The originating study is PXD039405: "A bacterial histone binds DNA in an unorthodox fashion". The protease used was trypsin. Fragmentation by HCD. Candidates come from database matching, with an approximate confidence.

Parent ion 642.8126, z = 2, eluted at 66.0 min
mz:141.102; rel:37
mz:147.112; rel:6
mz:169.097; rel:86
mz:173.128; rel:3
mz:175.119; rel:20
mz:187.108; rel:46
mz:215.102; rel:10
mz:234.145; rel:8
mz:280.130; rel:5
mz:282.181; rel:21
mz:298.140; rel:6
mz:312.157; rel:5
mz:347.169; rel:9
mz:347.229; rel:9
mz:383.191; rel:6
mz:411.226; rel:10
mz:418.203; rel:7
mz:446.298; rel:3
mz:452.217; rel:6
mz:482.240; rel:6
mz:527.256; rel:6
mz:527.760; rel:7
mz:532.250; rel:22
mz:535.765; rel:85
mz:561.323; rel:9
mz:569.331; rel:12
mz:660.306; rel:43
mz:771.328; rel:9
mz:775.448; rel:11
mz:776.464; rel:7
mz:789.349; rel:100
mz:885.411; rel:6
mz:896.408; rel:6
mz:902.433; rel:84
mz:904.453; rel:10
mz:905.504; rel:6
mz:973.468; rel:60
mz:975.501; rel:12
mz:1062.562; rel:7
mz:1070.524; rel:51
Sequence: DVPAIEQNAGDR
Assignment confidence: high
Next best: n/a
Mods: none
Formula: C52H85N17O21
Theoretical neutral mass: 1283.6106 Da
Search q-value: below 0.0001
Protein's organism: Bdellovibrio bacteriovorus
Stretches of unproven order: D1-V2, G10-D11
Peaks accounted for:
* 141.102 = PA-CO internal
* 169.097 = PA internal
* 175.119 = y1+
* 187.108 = a2+
* 215.102 = b2+
* 282.181 = PAI internal
* 312.157 = b3+
* 347.169 = y3+
* 383.191 = b4+
* 411.226 = PAIE internal
* 418.203 = y4+
* 527.256 = y10-NH3++
* 527.760 = y10-NH3++ isotope
* 532.250 = y5+
* 535.765 = y10++
* 660.306 = y6+
* 771.328 = y7-H2O+
* 789.349 = y7+
* 885.411 = y8-NH3+
* 902.433 = y8+
* 973.468 = y9+
* 1070.524 = y10+